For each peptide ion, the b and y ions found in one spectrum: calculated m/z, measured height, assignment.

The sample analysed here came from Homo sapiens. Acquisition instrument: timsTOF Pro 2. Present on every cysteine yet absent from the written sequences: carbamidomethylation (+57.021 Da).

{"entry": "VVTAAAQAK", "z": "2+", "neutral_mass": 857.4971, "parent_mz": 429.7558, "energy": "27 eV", "mz_values": [300.192, 346.208, 417.246, 442.266, 488.283, 559.320, 641.362, 660.367, 759.436], "intensity_values": [18, 17, 17, 9, 15, 20, 11, 100, 6], "assignment": ["b3", "y3", "y4", "b5", "y5", "y6", "b7", "y7", "y8"]}

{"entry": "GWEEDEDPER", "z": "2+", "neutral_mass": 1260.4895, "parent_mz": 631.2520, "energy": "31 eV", "mz_values": [244.108, 304.162, 373.151, 401.214, 502.193, 516.241, 617.220, 645.284, 746.263, 760.311, 889.353, 1018.396], "intensity_values": [76, 47, 41, 86, 27, 24, 57, 100, 11, 59, 39, 88], "assignment": ["b2", "y2", "b3", "y3", "b4", "y4", "b5", "y5", "b6", "y6", "y7", "y8"]}

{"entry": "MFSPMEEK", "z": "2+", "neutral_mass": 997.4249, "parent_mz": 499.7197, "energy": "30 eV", "mz_values": [279.116, 366.148, 405.198, 536.238, 633.291, 720.323, 867.392], "intensity_values": [82, 43, 42, 19, 75, 100, 27], "assignment": ["b2", "b3", "y3", "y4", "y5", "y6", "y7"]}

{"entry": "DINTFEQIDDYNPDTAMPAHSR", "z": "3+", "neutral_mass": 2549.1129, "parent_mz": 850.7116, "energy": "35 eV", "mz_values": [262.151, 343.161, 349.674, 399.210, 444.209, 541.756, 567.300, 591.277, 680.309, 698.340, 720.320, 737.823, 769.377, 795.336, 848.378, 851.878, 870.425, 915.907, 961.463, 980.429, 985.452, 1053.963, 1076.490, 1082.505, 1104.487, 1161.508, 1191.516, 1196.548], "intensity_values": [40, 100, 63, 28, 28, 64, 41, 59, 29, 44, 44, 55, 31, 63, 47, 56, 22, 40, 22, 76, 44, 60, 23, 12, 25, 57, 26, 13], "assignment": ["y2", "b3", "y6^2", "y3", "b4", "y10^2", "y5", "b5", "y12^2", "y6", "b6", "y13^2", "y7", "y14^2", "b7", "y15^2", "y8", "y16^2", "b8", "y17^2", "y9", "y18^2", "b9", "y10", "y19^2", "y20^2", "b10", "y11"]}

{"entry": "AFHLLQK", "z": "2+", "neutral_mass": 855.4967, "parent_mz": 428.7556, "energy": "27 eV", "mz_values": [275.171, 356.172, 388.255, 469.256, 501.340, 582.340, 638.398, 710.398, 785.467], "intensity_values": [41, 89, 58, 85, 43, 99, 100, 27, 30], "assignment": ["y2", "b3", "y3", "b4", "y4", "b5", "y5", "b6", "y6"]}

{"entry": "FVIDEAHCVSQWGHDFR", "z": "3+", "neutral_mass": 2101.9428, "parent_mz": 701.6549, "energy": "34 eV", "mz_values": [247.144, 287.640, 316.151, 322.187, 360.228, 409.191, 437.214, 473.220, 475.255, 486.716, 516.736, 536.250, 566.270, 574.273, 631.295, 646.285, 675.335, 714.815, 750.333, 812.394, 814.855, 817.374, 872.368, 891.389, 928.910, 945.433, 972.424, 978.445, 1032.465, 1071.493, 1131.533, 1291.564], "intensity_values": [51, 70, 57, 100, 45, 67, 62, 58, 30, 58, 44, 51, 82, 12, 90, 40, 36, 74, 64, 38, 51, 48, 64, 88, 65, 83, 44, 11, 36, 27, 55, 12], "assignment": ["b2", "y4^2", "y5^2", "y2", "b3", "y6^2", "y3", "y7^2", "b4", "b8^2", "y8^2", "b9^2", "y9^2", "y4", "y5", "y10^2", "b6", "y11^2", "y12^2", "b7", "y13^2", "y6", "y14^2", "b15^2", "y15^2", "y7", "b8", "y16^2", "y8", "b9", "y9", "y10"]}

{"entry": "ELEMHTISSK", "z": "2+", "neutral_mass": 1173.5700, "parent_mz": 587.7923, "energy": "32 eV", "mz_values": [234.145, 243.134, 321.177, 372.177, 434.261, 503.217, 535.309, 640.276, 672.367, 741.324, 803.408, 854.408, 932.451, 941.440, 1028.472, 1045.535], "intensity_values": [45, 27, 62, 16, 14, 18, 36, 22, 100, 13, 6, 14, 25, 6, 6, 6], "assignment": ["y2", "b2", "y3", "b3", "y4", "b4", "y5", "b5", "y6", "b6", "y7", "b7", "y8", "b8", "b9", "y9"]}

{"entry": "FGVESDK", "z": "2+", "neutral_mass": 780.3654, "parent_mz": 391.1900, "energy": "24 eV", "mz_values": [262.140, 304.166, 349.172, 478.214, 577.283, 634.304], "intensity_values": [95, 89, 97, 71, 86, 100], "assignment": ["y2", "b3", "y3", "y4", "y5", "y6"]}

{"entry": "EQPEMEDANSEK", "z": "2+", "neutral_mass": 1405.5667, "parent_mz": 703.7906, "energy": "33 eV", "mz_values": [258.108, 276.155, 363.187, 477.230, 484.204, 548.267, 615.244, 663.294, 792.337, 923.378, 1052.420, 1149.473], "intensity_values": [92, 94, 67, 78, 43, 20, 71, 84, 90, 100, 49, 51], "assignment": ["b2", "y2", "y3", "y4", "b4", "y5", "b5", "y6", "y7", "y8", "y9", "y10"]}

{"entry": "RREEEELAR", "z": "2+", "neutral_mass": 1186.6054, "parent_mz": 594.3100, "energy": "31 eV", "mz_values": [359.240, 488.283, 571.295, 617.325, 746.368], "intensity_values": [61, 52, 42, 100, 60], "assignment": ["y3", "y4", "b4", "y5", "y6"]}

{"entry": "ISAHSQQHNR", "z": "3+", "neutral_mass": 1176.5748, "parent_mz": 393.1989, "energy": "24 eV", "mz_values": [289.162, 312.659, 385.189, 426.221, 445.217, 453.718, 489.237, 496.251, 532.753, 554.279, 624.310, 682.338, 752.369, 769.370, 889.427, 906.429], "intensity_values": [25, 19, 23, 28, 31, 68, 14, 20, 100, 18, 9, 25, 16, 60, 8, 4], "assignment": ["y2", "b6^2", "y6^2", "y3", "b8^2", "y7^2", "y8^2", "b5", "y9^2", "y4", "b6", "y5", "b7", "y6", "b8", "y7"]}

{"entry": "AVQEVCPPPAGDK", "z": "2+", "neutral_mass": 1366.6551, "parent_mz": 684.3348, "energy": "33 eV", "mz_values": [299.171, 319.161, 428.214, 487.251, 527.282, 584.304, 681.357, 687.313, 841.387, 940.456, 1069.498], "intensity_values": [72, 35, 31, 17, 24, 25, 100, 47, 26, 26, 24], "assignment": ["b3", "y3", "b4", "y5", "b5", "y6", "y7", "b6", "y8", "y9", "y10"]}

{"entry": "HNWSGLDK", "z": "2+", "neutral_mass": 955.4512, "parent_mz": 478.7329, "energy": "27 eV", "mz_values": [252.109, 262.140, 375.224, 432.245, 438.188, 519.277, 525.220, 582.242, 695.326, 705.357, 810.353, 819.400], "intensity_values": [8, 19, 29, 45, 33, 100, 15, 18, 29, 19, 33, 55], "assignment": ["b2", "y2", "y3", "y4", "b3", "y5", "b4", "b5", "b6", "y6", "b7", "y7"]}

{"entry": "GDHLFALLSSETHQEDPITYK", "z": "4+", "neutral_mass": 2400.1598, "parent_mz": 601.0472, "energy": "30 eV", "mz_values": [310.115, 310.176, 311.184, 377.698, 411.224, 423.199, 497.248, 565.777, 570.267, 616.301, 621.361, 641.304, 680.823, 724.339, 736.388, 754.388, 767.855, 824.397, 833.397, 865.430, 867.472, 880.939, 890.910, 993.489], "intensity_values": [67, 45, 29, 41, 78, 66, 9, 22, 85, 82, 58, 100, 37, 67, 32, 73, 78, 38, 28, 8, 30, 37, 27, 45], "assignment": ["b3", "y2", "y5^2", "b7^2", "y3", "b4", "y8^2", "y9^2", "b5", "y10^2", "y5", "b6", "y11^2", "y12^2", "y6", "b7", "y13^2", "y14^2", "b15^2", "y7", "b8", "y15^2", "b16^2", "y8"]}